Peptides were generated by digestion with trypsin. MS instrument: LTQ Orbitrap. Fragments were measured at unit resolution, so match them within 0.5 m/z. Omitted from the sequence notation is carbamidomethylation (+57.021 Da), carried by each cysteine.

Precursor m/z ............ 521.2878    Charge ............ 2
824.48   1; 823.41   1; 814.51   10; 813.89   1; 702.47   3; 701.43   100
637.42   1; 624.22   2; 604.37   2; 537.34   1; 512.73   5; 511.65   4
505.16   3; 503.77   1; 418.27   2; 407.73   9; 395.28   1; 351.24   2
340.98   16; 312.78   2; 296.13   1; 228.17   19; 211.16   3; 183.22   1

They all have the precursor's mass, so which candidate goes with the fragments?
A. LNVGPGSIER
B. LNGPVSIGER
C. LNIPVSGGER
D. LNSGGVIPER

Best fit: C

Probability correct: 0.99
Ion assignments:
- y4, 418.27
- y5, 505.16
- y6, 604.37
- y7, 701.43
- y7(2+), 351.24
- y8, 814.51
- y8(2+), 407.73
- b2, 228.17
- b5, 537.34
- b2-17, 211.16
- y7 isotope, 702.47